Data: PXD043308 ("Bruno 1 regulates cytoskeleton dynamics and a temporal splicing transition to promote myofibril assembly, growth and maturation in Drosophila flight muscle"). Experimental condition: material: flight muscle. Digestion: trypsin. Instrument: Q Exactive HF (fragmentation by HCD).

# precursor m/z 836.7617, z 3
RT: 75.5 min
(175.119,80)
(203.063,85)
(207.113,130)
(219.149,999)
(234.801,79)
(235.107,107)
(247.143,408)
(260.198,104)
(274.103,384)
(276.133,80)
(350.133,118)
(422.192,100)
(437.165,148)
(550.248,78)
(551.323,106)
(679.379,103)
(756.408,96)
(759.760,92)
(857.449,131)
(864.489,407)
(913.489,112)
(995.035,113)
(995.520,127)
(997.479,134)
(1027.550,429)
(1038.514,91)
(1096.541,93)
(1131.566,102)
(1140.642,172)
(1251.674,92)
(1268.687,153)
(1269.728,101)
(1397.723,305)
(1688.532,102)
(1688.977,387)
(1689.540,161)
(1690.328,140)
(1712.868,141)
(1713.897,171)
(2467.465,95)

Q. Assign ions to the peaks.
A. 207.113 internal FS-28; 219.149 a(2); 235.107 internal FS; 247.143 b(2); 260.198 y(2); 274.103 internal SDA; 350.133 internal FSD; 437.165 internal SDAY; 551.323 y(4); 679.379 y(5); 864.489 y(6); 913.489 y(14)^2; 995.035 y(15)^2; 1027.550 y(7); 1131.566 y(18)^2; 1140.642 y(8); 1251.674 y(9)-17; 1268.687 y(9); 1397.723 y(10); 1712.868 y(13)

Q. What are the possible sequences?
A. VFSDAYLSDLEQLYK[+57.0215]QQYLK
Probability: 90%

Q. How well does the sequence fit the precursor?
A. By calculation the m/z is 836.7601, which means an error of +1.9 ppm.

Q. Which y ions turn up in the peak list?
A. y2, y4, y5, y6, y7, y8, y9, y10, y13, y14, y15 and y18.